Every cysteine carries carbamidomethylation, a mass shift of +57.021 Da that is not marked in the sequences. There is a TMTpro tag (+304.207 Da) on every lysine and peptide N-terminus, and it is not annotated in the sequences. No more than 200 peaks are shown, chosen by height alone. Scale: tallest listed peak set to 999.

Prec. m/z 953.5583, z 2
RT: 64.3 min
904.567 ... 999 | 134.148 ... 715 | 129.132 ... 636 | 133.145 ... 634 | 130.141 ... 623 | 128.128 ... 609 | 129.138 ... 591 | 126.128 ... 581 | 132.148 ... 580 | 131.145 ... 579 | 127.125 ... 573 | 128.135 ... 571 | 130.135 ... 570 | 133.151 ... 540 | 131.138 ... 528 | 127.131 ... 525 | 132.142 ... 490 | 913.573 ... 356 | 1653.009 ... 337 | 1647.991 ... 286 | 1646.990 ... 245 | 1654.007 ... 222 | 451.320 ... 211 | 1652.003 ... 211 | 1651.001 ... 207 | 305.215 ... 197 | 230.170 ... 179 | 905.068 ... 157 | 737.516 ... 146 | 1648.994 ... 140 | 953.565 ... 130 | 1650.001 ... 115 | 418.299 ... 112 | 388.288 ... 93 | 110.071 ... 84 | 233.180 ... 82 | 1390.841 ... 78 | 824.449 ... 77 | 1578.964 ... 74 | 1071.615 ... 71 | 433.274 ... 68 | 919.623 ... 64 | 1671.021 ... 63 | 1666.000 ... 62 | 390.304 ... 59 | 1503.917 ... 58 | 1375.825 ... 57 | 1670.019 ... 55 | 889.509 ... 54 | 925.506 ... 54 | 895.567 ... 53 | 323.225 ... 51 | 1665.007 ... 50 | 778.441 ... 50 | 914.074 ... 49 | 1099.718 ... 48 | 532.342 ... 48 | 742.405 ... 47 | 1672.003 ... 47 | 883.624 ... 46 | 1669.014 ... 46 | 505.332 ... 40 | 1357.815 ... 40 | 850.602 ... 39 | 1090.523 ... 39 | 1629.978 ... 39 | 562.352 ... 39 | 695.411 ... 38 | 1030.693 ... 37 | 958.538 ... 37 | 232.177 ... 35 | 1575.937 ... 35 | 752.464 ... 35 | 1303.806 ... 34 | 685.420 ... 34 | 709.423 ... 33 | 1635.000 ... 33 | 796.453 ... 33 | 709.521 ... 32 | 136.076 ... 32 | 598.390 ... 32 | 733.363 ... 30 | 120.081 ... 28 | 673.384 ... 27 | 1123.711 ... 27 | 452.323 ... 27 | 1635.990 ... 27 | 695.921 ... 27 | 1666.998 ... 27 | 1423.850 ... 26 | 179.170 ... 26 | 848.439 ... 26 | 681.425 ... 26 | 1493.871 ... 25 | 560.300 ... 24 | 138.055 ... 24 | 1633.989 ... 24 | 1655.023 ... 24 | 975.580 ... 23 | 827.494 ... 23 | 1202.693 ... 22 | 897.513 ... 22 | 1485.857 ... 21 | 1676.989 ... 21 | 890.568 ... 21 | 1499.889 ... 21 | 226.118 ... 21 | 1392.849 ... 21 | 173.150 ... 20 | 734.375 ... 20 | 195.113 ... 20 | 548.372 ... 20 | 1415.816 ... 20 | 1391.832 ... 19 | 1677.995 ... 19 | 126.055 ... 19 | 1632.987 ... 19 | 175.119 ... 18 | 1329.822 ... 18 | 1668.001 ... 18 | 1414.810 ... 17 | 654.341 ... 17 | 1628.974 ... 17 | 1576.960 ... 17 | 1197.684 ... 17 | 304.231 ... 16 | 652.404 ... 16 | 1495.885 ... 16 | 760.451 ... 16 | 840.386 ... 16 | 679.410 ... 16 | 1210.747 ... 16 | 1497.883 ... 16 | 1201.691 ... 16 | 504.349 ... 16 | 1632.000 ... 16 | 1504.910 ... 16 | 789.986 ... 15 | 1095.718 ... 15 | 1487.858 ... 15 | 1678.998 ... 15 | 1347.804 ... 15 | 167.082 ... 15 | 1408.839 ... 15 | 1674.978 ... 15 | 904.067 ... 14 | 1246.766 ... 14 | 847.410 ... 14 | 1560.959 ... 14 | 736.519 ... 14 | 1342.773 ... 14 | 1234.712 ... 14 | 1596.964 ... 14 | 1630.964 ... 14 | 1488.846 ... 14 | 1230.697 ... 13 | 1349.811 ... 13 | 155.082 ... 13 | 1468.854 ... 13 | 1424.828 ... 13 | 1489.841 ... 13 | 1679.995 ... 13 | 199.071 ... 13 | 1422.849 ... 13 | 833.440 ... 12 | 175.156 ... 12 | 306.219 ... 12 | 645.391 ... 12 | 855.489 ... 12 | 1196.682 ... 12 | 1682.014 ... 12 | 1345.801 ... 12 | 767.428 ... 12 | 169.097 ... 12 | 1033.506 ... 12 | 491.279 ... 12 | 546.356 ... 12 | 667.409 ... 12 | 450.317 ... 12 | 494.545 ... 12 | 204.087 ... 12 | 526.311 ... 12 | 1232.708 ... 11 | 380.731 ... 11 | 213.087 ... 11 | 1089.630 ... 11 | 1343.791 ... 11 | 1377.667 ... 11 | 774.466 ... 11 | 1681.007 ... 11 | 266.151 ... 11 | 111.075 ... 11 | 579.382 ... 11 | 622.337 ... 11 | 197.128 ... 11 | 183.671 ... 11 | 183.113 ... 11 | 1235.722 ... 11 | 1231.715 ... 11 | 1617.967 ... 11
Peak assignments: imm(F) 120.081 | tag reporter 126.128 | tag reporter 127.125 | tag reporter 127.131 | tag reporter 128.128 | tag reporter 128.135 | tag reporter 129.132 | tag reporter 129.138 | tag reporter 130.135 | tag reporter 130.141 | tag reporter 131.138 | tag reporter 131.145 | tag reporter 132.142 | tag reporter 132.148 | tag reporter 133.145 | tag reporter 133.151 | tag reporter 134.148 | tag ion 305.215 | tag ion iso1 306.219 | a1 390.304 | b1 418.299 | y1 451.320 | y1 iso1 452.323 | b2 505.332 | b3 562.352 | y6-H3PO4^2 652.404 | b7-H3PO4^2 679.410 | a4 681.425 | b4 709.423 | b5-H3PO4 778.441 | y2 883.624 | p-H3PO4^2 904.567 | p-H3PO4^2 iso1 905.068 | b6-H3PO4 925.506 | y3 1030.693 | y4-H3PO4 1099.718 | y4 1197.684 | y6-H3PO4 1303.806 | b7-H3PO4 1357.815 | y7-H3PO4 1390.841 | y7-H3PO4 iso1 1391.832
Proposed peptide: LSGFS[Phospho]FKK (99%)
Modifications: phosphorylation on S5
Formula: C68[13C]21H144N13[15N]6O23P
Monoisotopic mass: 1905.0947 Da
Precursor mass error: +3.9 ppm
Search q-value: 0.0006
Protein: Myristoylated alanine-rich C-kinase substrate (MARCKS, P29966)
Organism: Homo sapiens
Measured neutral mass: 1905.102 Da
Order not fixed by the main ion series: none

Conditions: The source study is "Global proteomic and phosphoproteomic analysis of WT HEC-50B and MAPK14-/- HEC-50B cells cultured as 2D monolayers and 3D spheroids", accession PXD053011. Source organism: Homo sapiens. Conditions of this sample: strain: HEC-50B; material: cells; time: 12 days culture; extract: phosphopeptides (Fe-NTA enrichment); mixed conditions: wild type and MAPK14 knockout, 2D monolayer and 3D spheroid; fraction: 3. The digest was prepared with trypsin. Note that the data were acquired on Orbitrap Exploris 480 with HCD fragmentation.